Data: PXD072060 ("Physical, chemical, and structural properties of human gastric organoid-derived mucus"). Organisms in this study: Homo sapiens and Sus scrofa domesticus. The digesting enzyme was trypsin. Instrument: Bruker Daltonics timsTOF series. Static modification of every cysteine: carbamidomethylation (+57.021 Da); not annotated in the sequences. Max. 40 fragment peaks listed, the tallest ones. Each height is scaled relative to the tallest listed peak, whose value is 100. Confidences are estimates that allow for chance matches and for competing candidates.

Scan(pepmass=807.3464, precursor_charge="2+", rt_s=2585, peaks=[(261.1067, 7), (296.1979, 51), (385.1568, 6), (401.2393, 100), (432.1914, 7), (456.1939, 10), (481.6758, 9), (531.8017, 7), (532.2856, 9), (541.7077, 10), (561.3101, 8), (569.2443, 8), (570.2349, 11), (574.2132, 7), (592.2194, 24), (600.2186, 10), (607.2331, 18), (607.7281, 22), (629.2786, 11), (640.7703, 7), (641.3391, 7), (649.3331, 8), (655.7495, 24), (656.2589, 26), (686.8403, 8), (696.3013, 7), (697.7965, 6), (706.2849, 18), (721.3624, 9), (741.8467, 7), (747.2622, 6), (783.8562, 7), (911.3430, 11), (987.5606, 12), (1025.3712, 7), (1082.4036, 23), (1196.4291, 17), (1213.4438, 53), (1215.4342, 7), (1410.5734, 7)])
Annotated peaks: 296.1979 int(PVV) | 401.2393 y4 | 432.1914 b4 | 532.2856 y5 | 574.2132 b5-H2O | 592.2194 b5 | 911.3430 b8 | 1025.3712 b9 | 1082.4036 b10 | 1196.4291 b11-NH3 | 1213.4438 b11
Top candidate: TCGLCGDFNGMPVVS
Confidence: 90%
Mods: only the fixed ones; Theoretical neutral mass: 1612.6684 Da; Precursor error: +6.1 ppm; Share of listed intensity explained: 50%; Protein: Mucin-5AC (MUC5AC, P98088); Residues: 207-221; Measured neutral mass: 1612.678 Da